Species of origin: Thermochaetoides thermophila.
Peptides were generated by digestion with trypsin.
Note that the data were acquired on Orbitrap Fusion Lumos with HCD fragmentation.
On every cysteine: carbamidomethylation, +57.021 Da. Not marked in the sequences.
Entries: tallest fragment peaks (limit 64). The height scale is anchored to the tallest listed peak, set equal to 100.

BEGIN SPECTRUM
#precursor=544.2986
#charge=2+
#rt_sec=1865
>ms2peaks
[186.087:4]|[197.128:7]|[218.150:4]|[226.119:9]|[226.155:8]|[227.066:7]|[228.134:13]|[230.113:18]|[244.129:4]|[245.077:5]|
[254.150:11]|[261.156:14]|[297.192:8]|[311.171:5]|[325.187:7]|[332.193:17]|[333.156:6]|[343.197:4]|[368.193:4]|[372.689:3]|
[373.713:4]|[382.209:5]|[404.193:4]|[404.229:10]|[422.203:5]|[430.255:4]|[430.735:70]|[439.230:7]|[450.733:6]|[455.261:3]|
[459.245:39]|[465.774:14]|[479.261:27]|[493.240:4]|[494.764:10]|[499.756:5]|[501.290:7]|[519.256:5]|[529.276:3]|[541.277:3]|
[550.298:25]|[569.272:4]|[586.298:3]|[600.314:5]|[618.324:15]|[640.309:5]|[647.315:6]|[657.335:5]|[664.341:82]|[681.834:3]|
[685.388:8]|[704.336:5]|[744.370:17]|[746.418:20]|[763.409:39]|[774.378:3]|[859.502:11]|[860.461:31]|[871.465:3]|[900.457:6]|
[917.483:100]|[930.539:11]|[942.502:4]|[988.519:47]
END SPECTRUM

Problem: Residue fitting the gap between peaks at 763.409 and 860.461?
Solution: The distance between the peaks is 97.052, which fits the residue mass of proline (P), 97.053.

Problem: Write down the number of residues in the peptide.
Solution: 11 residues long.

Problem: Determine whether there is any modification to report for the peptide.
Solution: No, there is none to report.

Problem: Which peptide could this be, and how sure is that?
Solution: VAGPVNAFANK 99%

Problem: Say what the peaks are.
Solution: y2 = 261.156, y3 = 332.193, y4 = 479.261, y5 = 550.298, y6 = 664.341, y7 = 763.409, y7^2+ = 382.209, y8 = 860.461, y8^2+ = 430.735, y9 = 917.483, y9^2+ = 459.245, y10 = 988.519, y10^2+ = 494.764, b3 = 228.134, b4 = 325.187, y2-17 = 244.129, y6-17 = 647.315, y9-17 = 900.457, y9-17^2+ = 450.733, a4 = 297.192, NA internal = 186.087, PV internal = 197.128, AGP internal = 226.119, GPV internal = 254.150, PVN internal = 311.171, NAF internal = 333.156, GPVN internal = 368.193, NAFA internal = 404.193, PVNAF internal = 529.276, PVNAFA internal = 600.314